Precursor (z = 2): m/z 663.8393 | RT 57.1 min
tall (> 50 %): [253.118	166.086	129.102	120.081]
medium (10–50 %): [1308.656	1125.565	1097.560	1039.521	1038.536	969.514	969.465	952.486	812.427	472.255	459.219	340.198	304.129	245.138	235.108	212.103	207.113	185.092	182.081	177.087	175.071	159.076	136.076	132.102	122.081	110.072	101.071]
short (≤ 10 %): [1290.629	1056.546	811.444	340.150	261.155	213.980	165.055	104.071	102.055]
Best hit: QTKPGGLFGTSSF
P(correct): 0.90
Modified residues: none; Calculated monoisotopic mass: 1325.6616 Da; Matched intensity: 52%; Bond coverage: 5 of 12; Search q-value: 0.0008; Species: Homo sapiens; Precursor neutral mass: 1325.664 Da
Assigned peaks: a(1) 101.071 | imm(F) 120.081 | GT internal 159.076 | y(1) 166.086 | SS internal 175.071 | b(2)-H2O 212.103 | y(2)-H2O 235.108 | y(2) 253.118 | y(3) 340.150 | b(3)-H2O 340.198 | PGGLF internal 472.255 | b(8)-H2O 811.444 | b(8)-NH3 812.427 | y(10) 969.465 | b(10)-H2O 969.514 | b(11)-H2O 1056.546 | y(11) 1097.560

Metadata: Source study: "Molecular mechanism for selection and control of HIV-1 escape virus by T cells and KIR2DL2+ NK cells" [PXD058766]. Organisms in this study: Homo sapiens and Human immunodeficiency virus 1. Conditions of this sample: strain: CD4.221-C*12:02; material: B lymphoblastoid cells; treatment: HIV-1 NL4-3 PolV472A infection; genotype: virus Pol V472A mutant; time: 3 days post infection; extract: HLA class I peptides (W6/32 immunoprecipitation); fraction: odd fraction pool. No protease digestion was performed before the peptides were measured. MS instrument: Q Exactive HF.